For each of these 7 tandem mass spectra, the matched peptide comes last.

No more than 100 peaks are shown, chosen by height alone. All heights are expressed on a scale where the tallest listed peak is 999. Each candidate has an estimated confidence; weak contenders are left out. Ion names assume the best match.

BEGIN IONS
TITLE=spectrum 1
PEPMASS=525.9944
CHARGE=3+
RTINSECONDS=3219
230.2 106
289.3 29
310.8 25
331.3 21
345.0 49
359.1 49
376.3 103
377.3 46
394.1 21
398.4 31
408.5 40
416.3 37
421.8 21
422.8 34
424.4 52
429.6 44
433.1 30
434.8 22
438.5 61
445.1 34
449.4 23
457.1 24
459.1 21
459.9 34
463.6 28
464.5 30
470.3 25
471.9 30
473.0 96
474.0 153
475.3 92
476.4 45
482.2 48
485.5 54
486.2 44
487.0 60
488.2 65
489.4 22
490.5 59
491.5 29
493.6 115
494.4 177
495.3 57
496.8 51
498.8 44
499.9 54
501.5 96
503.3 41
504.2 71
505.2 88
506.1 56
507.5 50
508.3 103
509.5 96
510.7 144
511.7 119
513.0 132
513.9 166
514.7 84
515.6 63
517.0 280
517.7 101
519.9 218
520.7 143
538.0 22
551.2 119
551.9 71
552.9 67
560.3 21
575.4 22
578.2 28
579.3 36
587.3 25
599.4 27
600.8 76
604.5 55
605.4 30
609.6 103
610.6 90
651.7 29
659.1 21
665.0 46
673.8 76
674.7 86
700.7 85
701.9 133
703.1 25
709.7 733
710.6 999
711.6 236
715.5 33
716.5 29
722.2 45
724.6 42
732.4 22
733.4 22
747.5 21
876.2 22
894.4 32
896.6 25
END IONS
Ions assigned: 376.3 y1+ +K[TMT6plex], 475.3 y2+ +V, 732.4 y4+ +QE, 609.6 y6++ +K[TMT6plex]Q, 551.2 b5++
Proposed sequence: [TMT6plex]-EK[TMT6plex]QQEVK[TMT6plex] (prob. 90%)
Chemical formula: C61[13C]12H125N14[15N]3O20
Calculated monoisotopic mass: 1574.9600 Da

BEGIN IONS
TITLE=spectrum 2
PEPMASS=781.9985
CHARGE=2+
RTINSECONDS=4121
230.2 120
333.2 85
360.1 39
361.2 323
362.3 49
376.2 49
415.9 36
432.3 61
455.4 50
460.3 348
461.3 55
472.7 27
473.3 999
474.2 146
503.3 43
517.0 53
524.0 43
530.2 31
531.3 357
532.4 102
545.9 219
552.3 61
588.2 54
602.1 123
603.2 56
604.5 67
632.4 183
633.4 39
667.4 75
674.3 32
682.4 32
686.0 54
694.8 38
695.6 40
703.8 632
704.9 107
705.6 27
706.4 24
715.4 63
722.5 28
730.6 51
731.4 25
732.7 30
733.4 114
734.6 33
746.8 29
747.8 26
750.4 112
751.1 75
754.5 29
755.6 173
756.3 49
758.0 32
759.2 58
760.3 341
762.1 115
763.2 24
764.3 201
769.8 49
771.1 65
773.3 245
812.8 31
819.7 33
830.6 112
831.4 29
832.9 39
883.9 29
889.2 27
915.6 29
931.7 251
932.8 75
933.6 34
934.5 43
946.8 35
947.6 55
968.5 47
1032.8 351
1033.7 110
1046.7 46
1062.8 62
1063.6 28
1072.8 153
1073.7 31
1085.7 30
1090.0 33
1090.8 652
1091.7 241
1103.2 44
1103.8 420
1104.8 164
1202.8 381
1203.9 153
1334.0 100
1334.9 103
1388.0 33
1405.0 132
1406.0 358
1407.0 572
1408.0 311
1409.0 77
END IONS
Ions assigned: 376.2 y1+ +K[TMT6plex], 473.3 y2+ +P, 830.6 y3+ +K[TMT6plex], 931.7 y4+ +T, 1032.8 y5+ +T, 1103.8 y6+ +A, 1202.8 y7+ +V, 602.1 y7++, 361.2 b1+ +[TMT6plex]-M, 460.3 b2+ +V, 531.3 b3+ +A, 632.4 b4+ +T, 733.4 b5+ +T, 1090.8 b6+ +K[TMT6plex], 545.9 b6++, 455.4 y2-H2O+, 1085.7 y6-H2O+, 715.4 b5-H2O+, 1072.8 b6-H2O+, 333.2 a1+, 432.3 a2+, 503.3 a3+, 773.3 p-H2O++, 362.3 b1+ 13C, 461.3 b2+ 13C, 474.2 y2+ 13C, 532.4 b3+ 13C, 633.4 b4+ 13C, 734.6 b5+ 13C, 831.4 y3+ 13C, 932.8 y4+ 13C, 1033.7 y5+ 13C, 1091.7 b6+ 13C, 1104.8 y6+ 13C, 1203.9 y7+ 13C
Proposed sequence: [TMT6plex]-MVATTK[TMT6plex]PK[TMT6plex] (prob. 99%)
Chemical formula: C62[13C]12H130N13[15N]3O17S
Calculated monoisotopic mass: 1561.9834 Da

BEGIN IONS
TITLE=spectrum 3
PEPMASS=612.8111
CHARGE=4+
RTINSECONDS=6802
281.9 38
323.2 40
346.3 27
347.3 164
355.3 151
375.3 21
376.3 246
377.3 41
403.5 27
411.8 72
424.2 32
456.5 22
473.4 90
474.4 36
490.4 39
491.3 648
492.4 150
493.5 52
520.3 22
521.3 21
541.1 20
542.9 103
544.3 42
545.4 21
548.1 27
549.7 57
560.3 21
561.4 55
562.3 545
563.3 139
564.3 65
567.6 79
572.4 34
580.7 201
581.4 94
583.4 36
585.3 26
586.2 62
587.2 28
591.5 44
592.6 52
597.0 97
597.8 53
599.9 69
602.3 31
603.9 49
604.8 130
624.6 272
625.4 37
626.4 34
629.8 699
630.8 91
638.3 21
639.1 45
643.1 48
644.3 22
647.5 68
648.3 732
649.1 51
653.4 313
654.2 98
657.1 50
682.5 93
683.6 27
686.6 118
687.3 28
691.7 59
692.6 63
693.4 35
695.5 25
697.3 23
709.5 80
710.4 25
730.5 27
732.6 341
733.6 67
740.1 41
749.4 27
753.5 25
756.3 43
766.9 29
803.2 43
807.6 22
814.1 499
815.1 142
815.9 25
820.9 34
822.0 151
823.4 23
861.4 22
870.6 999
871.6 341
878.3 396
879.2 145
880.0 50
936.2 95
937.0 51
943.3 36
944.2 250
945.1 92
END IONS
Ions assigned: 376.3 y1+ +K[TMT6plex], 491.3 y2+ +D, 562.3 y3+ +A, 709.5 y4+ +M[Oxidation], 355.3 y4++, 542.9 y7++ +VYI, 749.4 b4+, 732.6 b10++, 814.1 b11++ +Y, 870.6 b12++ +I, 944.2 b13++ +M[Oxidation], 473.4 y2-H2O+, 377.3 y1+ 13C, 492.4 y2+ 13C, 563.3 y3+ 13C, 710.4 y4+ 13C
Proposed sequence: [TMT6plex]-LEYNYNSHNVYIM[Oxidation]ADK[TMT6plex] (prob. 99%)
Chemical formula: C104[13C]8H168N24[15N]2O33S
Calculated monoisotopic mass: 2447.2197 Da

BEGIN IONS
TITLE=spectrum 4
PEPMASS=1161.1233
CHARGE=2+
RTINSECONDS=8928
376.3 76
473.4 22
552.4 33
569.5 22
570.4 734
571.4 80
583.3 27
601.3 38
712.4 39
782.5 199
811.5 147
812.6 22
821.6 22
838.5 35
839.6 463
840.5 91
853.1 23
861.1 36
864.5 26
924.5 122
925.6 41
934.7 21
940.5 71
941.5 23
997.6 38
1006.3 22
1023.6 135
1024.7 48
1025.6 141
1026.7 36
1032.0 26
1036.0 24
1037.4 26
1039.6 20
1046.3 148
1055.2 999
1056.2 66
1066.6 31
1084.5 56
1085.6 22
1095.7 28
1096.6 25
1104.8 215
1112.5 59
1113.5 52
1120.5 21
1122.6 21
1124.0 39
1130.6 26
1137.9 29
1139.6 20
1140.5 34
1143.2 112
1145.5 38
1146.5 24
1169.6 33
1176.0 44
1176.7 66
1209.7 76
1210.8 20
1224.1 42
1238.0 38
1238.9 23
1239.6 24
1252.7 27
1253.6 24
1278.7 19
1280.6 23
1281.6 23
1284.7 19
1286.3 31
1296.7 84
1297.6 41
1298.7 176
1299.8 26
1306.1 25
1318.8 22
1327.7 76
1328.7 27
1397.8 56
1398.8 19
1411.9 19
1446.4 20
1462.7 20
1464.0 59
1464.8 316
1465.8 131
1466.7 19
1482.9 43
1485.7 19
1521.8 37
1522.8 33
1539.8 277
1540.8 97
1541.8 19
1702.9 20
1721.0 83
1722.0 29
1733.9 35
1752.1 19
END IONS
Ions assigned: 376.3 y1+ +K[TMT6plex], 473.4 y2+ +P, 570.4 y3+ +P, 782.5 y5+ +PD, 839.6 y6+ +G, 1025.6 y7+ +W, 1169.6 y9+ +GS, 1298.7 y10+ +E, 1397.8 y11+ +V, 1721.0 y14+ +PLL, 861.1 y14++, 934.7 y15++ +F, 1055.2 y18++ +PGS, 1104.8 y19++ +V, 601.3 b6+, 811.5 b8+ +PL, 924.5 b9+ +L, 1023.6 b10+ +V, 1209.7 b12+ +EG, 1296.7 b13+ +S, 1482.9 b14+ +W, 1539.8 b15+ +G, 1752.1 b17+ +PD, 552.4 y3-H2O+, 821.6 y6-H2O+, 1281.6 y10-NH3+, 1702.9 y14-H2O+, 1046.3 y18-H2O++, 583.3 b6-H2O+, 1278.7 b13-H2O+, 1464.8 b14-H2O+, 1521.8 b15-H2O+, 1733.9 b17-H2O+, 571.4 y3+ 13C, 840.5 y6+ 13C, 925.6 b9+ 13C, 1024.7 b10+ 13C, 1026.7 y7+ 13C, 1210.8 b12+ 13C, 1297.6 b13+ 13C, 1299.8 y10+ 13C, 1398.8 y11+ 13C, 1465.8 b14-H2O+ 13C, 1522.8 b15-H2O+ 13C, 1540.8 b15+ 13C, 1722.0 y14+ 13C
Proposed sequence: [Acetyl]-AVPGSFPLLVEGSWGPDPPK[TMT6plex] (prob. 99%)
Chemical formula: C107[13C]4H166N23[15N]O30
Calculated monoisotopic mass: 2320.2306 Da

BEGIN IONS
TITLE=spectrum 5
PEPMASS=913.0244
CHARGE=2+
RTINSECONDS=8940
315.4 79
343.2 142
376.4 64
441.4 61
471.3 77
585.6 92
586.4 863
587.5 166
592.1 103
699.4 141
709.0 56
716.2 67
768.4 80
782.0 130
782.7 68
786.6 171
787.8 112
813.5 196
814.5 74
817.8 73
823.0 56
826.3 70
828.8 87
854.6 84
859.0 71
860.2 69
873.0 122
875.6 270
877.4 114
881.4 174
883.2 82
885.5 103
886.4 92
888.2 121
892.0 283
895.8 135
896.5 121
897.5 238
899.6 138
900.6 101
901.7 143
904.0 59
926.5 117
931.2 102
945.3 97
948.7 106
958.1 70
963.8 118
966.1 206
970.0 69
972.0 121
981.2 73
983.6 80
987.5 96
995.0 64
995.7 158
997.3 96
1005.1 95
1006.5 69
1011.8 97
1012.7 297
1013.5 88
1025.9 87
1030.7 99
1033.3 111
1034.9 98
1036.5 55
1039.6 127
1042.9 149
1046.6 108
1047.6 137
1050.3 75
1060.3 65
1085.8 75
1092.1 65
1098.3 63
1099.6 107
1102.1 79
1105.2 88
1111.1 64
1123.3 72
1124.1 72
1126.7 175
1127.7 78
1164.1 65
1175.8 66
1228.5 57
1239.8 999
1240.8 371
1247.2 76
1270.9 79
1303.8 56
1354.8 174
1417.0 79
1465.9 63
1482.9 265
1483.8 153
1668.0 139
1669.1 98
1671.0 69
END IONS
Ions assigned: 813.5 y6+, 926.5 y7+ +L, 1039.6 y8+ +L, 1126.7 y9+ +S, 1239.8 y10+ +L, 1354.8 y11+ +D, 1482.9 y12+ +Q, 343.2 b1+ +[TMT6plex]-I, 471.3 b2+ +Q, 586.4 b3+ +D, 699.4 b4+ +L, 786.6 b5+ +S, 899.6 b6+ +L, 1012.7 b7+ +L, 1175.8 b8+ +Y, 1303.8 b9+ +Q, 1417.0 b10+ +L, 1465.9 y12-NH3+, 768.4 b5-H2O+, 315.4 a1+, 904.0 p-H2O++, 587.5 b3+ 13C, 787.8 b5+ 13C, 814.5 y6+ 13C, 900.6 b6+ 13C, 1127.7 y9+ 13C, 1240.8 y10+ 13C, 1483.8 y12+ 13C
Proposed sequence: [TMT6plex]-IQDLSLLYQLFSR (prob. 99%)
Chemical formula: C82[13C]4H138N19[15N]O23
Calculated monoisotopic mass: 1824.0348 Da

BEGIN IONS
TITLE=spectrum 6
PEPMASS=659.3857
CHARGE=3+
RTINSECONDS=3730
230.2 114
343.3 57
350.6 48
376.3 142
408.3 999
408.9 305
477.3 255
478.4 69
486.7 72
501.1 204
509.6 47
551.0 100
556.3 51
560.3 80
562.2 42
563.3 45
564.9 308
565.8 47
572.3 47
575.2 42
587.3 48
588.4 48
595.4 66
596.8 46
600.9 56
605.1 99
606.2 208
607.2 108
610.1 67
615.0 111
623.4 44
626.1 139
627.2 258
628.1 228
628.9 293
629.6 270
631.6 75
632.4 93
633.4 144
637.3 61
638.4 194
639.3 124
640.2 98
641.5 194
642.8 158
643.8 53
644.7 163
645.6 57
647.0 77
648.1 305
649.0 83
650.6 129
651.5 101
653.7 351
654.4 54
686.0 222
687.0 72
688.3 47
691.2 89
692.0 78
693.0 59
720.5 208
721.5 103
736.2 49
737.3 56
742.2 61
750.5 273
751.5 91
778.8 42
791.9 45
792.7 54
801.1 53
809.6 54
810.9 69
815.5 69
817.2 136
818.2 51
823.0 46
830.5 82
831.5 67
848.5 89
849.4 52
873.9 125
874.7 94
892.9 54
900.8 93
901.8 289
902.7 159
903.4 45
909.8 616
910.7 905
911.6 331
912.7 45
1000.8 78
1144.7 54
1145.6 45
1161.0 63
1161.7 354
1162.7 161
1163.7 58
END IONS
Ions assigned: 376.3 y1+ +K[TMT6plex], 477.3 y2+ +T, 606.2 y3+ +E, 720.5 y4+ +N, 848.5 y5+ +Q, 1161.7 y8+ +GQQ, 343.3 b1+ +[TMT6plex]-L, 815.5 b3+ +K[TMT6plex]D, 408.3 b3++, 1000.8 b5+ +GQ, 501.1 b5++, 564.9 b6++ +Q, 628.9 b7++ +Q, 686.0 b8++ +N, 750.5 b9++ +E, 801.1 b10++ +T, 588.4 y3-H2O+, 653.7 p-H2O+++, 478.4 y2+ 13C, 607.2 y3+ 13C, 721.5 y4+ 13C, 849.4 y5+ 13C, 1162.7 y8+ 13C
Proposed sequence: [TMT6plex]-LK[TMT6plex]DGQQQNETK[TMT6plex] (prob. 99%)
Chemical formula: C76[13C]12H149N20[15N]3O27
Calculated monoisotopic mass: 1975.1307 Da

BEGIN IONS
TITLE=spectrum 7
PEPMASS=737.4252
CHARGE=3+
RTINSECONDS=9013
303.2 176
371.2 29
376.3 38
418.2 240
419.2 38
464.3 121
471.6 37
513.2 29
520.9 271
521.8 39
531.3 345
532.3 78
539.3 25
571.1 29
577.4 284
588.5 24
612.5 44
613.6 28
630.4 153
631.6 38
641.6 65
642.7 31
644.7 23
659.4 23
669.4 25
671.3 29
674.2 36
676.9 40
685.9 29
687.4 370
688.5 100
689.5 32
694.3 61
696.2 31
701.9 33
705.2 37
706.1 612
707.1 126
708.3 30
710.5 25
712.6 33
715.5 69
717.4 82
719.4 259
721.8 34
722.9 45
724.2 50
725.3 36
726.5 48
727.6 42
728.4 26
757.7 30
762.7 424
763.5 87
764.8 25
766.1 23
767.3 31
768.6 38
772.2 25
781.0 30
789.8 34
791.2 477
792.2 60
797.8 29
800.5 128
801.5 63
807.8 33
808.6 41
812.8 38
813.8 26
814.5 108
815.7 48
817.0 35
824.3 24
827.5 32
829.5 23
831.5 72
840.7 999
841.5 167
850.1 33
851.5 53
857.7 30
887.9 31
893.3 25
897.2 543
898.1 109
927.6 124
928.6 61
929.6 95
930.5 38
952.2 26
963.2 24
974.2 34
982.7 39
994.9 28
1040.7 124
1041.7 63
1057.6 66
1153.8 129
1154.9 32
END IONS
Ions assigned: 303.2 y2+ +QR, 418.2 y3+ +D, 531.3 y4+ +L, 630.4 y5+ +V, 687.4 y6+ +G, 800.5 y7+ +I, 929.6 y8+ +E, 1057.6 y9+ +Q, 715.5 b5+, 814.5 b6+ +V, 927.6 b7+ +I, 464.3 b7++, 1040.7 b8+ +L, 1153.8 b9+ +L, 577.4 b9++, 706.1 b11++ +QE, 762.7 b12++ +I, 791.2 b13++ +G, 840.7 b14++ +V, 897.2 b15++ +L, 669.4 y6-H2O+, 419.2 y3+ 13C, 532.3 y4+ 13C, 631.6 y5+ 13C, 688.5 y6+ 13C, 801.5 y7+ 13C, 928.6 b7+ 13C, 930.5 y8+ 13C, 1041.7 b8+ 13C, 1154.9 b9+ 13C
Proposed sequence: [TMT6plex]-AVDEAVILLQEIGVLDQR (prob. 99%)
Chemical formula: C95[13C]4H169N24[15N]O31
Calculated monoisotopic mass: 2209.2521 Da

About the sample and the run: The sample derives from Homo sapiens. Protease: trypsin. MS2 spectra: CID, acquired on Orbitrap Fusion. Fragments were measured at unit resolution, so match them within 0.5 m/z.